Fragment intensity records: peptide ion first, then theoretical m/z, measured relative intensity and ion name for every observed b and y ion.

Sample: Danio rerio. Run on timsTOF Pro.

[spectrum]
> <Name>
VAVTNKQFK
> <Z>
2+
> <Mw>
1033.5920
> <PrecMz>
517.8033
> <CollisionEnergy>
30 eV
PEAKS
[270.181,26] "b3"
[294.181,31] "y2"
[371.229,14] "b4"
[422.240,52] "y3"
[550.335,29] "y4"
[613.367,10] "b6"
[664.378,23] "y5"
[741.425,28] "b7"
[765.425,100] "y6"
[864.494,5] "y7"
[888.494,10] "b8"
[935.531,16] "y8"

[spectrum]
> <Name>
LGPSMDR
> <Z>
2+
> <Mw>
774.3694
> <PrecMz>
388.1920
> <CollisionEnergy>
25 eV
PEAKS
[175.119,39] "y1"
[421.186,7] "y3"
[508.218,89] "y4"
[605.271,31] "y5"
[662.293,100] "y6"

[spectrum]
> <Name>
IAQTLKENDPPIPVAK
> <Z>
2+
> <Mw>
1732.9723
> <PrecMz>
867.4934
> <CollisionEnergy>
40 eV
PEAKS
[218.150,12] "y2"
[313.187,9] "b3"
[317.218,24] "y3"
[414.235,53] "b4"
[414.271,90] "y4"
[527.319,18] "b5"
[527.355,19] "y5"
[624.408,20] "y6"
[655.414,12] "b6"
[721.461,100] "y7"
[784.456,11] "b7"
[836.488,5] "y8"
[898.499,10] "b8"
[950.531,24] "y9"
[1013.526,51] "b9"
[1079.573,11] "y10"
[1110.579,5] "b10"
[1207.668,6] "y11"
[1320.716,17] "b12"
[1320.752,22] "y12"
[1421.800,30] "y13"